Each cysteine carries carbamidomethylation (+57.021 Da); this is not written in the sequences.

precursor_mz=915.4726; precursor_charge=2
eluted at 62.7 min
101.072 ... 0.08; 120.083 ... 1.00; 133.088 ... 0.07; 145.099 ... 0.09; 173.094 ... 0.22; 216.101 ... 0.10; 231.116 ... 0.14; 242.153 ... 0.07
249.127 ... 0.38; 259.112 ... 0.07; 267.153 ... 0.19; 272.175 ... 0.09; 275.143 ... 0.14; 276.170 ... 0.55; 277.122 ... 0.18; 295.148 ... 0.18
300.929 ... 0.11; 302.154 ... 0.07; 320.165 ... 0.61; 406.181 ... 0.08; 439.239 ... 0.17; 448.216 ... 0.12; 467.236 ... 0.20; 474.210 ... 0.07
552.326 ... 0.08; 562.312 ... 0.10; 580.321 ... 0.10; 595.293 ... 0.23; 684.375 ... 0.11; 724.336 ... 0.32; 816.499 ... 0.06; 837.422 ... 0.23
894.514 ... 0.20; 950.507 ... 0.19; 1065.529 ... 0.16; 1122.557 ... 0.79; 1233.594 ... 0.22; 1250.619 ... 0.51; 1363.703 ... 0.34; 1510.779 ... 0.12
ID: TAFFLQGDLIEFGDTR
P(correct): 99%
PTMs: none; Elemental formula: C84H124N20O26; Precursor error: +17.0 ppm; Intensity explained: 87%; Bond coverage: 12 of 15; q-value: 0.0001; Protein match: Phosphate ABC transporter ATP-binding protein (pstB, A0A2R7ZY39); Measured neutral mass: 1828.931 Da
Fragment annotation: 101.072: imm(Q); 120.083: imm(F); 145.099: a2; 173.094: b2; 242.153: int(LQ); 249.127: int(EF-CO); 259.112: int(EF-H2O); 267.153: int(FF-CO); 276.170: y2; 277.122: int(EF); 295.148: int(FF); 302.154: b3-H2O; 320.165: b3; 439.239: a4; 448.216: y4; 467.236: b4; 552.326: a5; 562.312: b5-H2O; 580.321: b5; 595.293: y5; 724.336: y6; 837.422: y7; 950.507: y8; 1065.529: y9; 1122.557: y10; 1233.594: y11-NH3; 1250.619: y11; 1363.703: y12; 1510.779: y13

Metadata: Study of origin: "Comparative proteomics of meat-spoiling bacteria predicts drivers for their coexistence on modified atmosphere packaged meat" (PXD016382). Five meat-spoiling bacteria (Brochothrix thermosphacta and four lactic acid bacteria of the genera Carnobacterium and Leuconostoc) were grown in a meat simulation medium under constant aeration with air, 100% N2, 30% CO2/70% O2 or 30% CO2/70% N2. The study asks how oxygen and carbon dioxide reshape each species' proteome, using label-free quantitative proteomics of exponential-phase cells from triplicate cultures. Digestion: trypsin. The instrument in this experiment was Q Exactive HF-X; ions were fragmented by HCD.